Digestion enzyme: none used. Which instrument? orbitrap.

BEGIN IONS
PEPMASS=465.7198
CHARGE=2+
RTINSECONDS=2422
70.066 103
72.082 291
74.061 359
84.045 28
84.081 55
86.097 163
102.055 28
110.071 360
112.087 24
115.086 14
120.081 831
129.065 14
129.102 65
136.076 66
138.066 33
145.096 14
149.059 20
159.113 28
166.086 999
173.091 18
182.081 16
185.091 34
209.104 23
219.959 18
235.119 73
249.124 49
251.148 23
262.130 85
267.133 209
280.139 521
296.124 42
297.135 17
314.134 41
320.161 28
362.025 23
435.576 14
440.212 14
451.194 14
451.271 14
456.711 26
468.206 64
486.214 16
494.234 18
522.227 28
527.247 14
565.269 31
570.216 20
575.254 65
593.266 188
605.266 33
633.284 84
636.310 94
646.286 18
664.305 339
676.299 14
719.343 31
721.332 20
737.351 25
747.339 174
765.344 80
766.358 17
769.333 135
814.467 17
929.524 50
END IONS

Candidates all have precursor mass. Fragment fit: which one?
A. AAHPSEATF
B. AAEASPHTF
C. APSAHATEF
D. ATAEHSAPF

Select A (AAHPSEATF). Series b and y, matched ions: 7 for A, 5 for B, 3 for C and 3 for D.

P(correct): 99%
Explained peaks:
y1 166.086
y2 267.133
b3 280.139
b6 593.266
b6^2+ 297.135
b7 664.305
b8 765.344
y2-18 249.124
y3-18 320.161
y6-18 633.284
b3-18 262.130
b6-18 575.254
b7-18 646.286
b8-18 747.339
a2 115.086
a6 565.269
a7 636.310
a8 737.351
precursor-18^2+ 456.711
int(AT-28) 145.096
int(AT) 173.091
int(PS) 185.091
int(AH) 209.104
int(HP) 235.119
int(PSE-18) 296.124
int(PSE) 314.134
int(HPSE) 451.194
P immonium 70.066
T immonium 74.061
E-18 immonium 84.045
E immonium 102.055
H immonium 110.071
F immonium 120.081